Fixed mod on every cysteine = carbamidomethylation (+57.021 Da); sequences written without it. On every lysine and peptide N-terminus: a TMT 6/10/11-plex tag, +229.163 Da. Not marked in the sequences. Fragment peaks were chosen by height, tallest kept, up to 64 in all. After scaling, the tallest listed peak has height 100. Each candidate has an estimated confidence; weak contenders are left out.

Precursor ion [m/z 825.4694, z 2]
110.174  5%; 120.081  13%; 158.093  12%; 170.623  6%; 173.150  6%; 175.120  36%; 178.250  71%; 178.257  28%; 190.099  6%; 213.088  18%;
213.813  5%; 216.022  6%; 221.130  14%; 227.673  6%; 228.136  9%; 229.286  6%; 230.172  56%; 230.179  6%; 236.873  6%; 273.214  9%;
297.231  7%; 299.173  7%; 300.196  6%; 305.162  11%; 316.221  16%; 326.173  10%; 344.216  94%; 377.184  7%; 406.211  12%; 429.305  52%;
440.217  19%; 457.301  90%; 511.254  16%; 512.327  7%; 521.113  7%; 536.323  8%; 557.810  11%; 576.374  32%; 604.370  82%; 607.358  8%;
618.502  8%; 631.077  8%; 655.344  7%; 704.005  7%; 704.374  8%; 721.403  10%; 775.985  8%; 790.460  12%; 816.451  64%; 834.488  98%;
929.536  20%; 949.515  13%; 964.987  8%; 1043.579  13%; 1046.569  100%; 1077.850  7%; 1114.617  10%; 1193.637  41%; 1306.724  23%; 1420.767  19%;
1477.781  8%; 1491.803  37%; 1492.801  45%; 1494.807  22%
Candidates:
#1 NLFPDLNALTFR - almost certain, 99%
Chemical formula: C74[13C]4H121N18[15N]O20
Precursor error: +6.2 ppm
Explained intensity: 70%
Bond coverage: 9 of 11
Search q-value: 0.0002
Protein's organism: Desulfitobacterium hafniense
Precursor neutral mass: 1648.924 Da
Annotated peaks:
* 175.12 = y1
* 536.32 = y4
* 607.36 = y5
* 721.40 = y6
* 834.49 = y7
* 949.52 = y8
* 1046.57 = y9
* 1193.64 = y10
* 1306.72 = y11
* 344.22 = b1
* 457.30 = b2
* 604.37 = b3
* 816.45 = b5
* 929.54 = b6
* 1043.58 = b7
* 1114.62 = b8
* 158.09 = y1-NH3
* 305.16 = y2-NH3
* 406.21 = y3-NH3
* 704.37 = y6-NH3
* 316.22 = a1
* 429.31 = a2
* 576.37 = a3
* 213.09 = internal PD
* 228.14 = internal LN
* 299.17 = internal LNA
* 326.17 = internal PDL
* 440.22 = internal PDLN
* 511.25 = internal PDLNA
* 120.08 = immonium F
* 230.17 = intact tag

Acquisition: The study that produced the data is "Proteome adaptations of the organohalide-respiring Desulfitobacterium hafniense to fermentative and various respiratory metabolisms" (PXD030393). organism=Desulfitobacterium hafniense DCB-2. Protease used: trypsin. Spectra were acquired by HCD fragmentation; the instrument was Orbitrap Fusion Lumos.